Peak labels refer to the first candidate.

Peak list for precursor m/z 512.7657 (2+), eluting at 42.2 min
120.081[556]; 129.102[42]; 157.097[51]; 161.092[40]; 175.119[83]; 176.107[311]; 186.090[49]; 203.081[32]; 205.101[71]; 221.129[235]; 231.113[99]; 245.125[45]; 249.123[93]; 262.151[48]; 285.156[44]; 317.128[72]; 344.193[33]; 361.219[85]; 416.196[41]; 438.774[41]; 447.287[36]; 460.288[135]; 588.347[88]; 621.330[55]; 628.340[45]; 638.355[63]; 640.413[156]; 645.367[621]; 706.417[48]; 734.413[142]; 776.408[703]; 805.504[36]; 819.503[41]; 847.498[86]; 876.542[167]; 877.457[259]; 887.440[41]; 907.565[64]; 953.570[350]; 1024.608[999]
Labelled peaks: 175.119 = y1; 262.151 = y2; 361.219 = y3; 460.288 = y4; 588.347 = y5; 645.367 = y6; 776.408 = y7; 877.457 = y8; 249.123 = b2; 245.125 = y2-NH3; 344.193 = y3-NH3; 628.340 = y6-NH3; 231.113 = b2-H2O; 221.129 = a2; 285.156 = internal GQV; 317.128 = internal MGQ; 416.196 = internal MGQV; 120.081 = imm(F)
Putative peptide: FTMGQVVSR
Chance of being right: 0.99
Modified residues: none | Molecular formula: C44H73N13O13S | Calculated monoisotopic mass: 1023.5172 Da | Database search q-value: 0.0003 | Protein: Tumor necrosis factor ligand superfamily member 13 (TNFSF13, O75888) | Protein's organism: Homo sapiens | Order not fixed by the main ion series: none

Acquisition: organism=Homo sapiens. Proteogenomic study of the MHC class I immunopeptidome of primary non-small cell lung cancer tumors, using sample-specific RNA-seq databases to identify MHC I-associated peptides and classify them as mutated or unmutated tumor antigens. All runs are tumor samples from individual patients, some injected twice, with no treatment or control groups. Recorded for this sample: material: lung tumor tissue; clinical group: non-small cell lung carcinoma; extract: MHC class I immunoprecipitation (W6/32), eluted peptides. These are peptides measured without any protease digest. Instrument: orbitrap.